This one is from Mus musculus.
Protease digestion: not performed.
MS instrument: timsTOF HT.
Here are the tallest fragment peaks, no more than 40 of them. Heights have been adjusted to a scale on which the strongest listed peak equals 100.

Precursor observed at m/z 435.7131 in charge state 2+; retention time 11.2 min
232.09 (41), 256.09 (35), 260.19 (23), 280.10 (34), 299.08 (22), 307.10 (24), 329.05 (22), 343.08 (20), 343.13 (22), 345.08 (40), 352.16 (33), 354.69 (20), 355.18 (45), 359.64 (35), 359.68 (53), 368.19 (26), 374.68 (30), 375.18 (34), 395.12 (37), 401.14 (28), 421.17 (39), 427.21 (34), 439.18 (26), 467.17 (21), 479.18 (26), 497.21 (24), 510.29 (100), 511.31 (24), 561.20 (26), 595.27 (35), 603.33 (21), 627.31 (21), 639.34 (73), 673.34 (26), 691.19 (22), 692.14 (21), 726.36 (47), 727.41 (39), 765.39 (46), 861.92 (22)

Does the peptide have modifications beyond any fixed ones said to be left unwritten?
Negative.

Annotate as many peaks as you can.
260.19 [y2] | 510.29 [y4] | 639.34 [y5] | 726.36 [y6] | 232.09 [b3] | 765.39 [y7-H2O] | 343.13 [b4-H2O] | 467.17 [int(SESY)]

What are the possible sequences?
SGSESYKL (highly likely, 95%)

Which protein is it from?
Hepatocyte nuclear factor 4-alpha (Hnf4a, P49698), residues 441 to 448.

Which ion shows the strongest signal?
The ion y4 accounts for m/z 510.29: the last 4 residues (SYKL), charge 1+.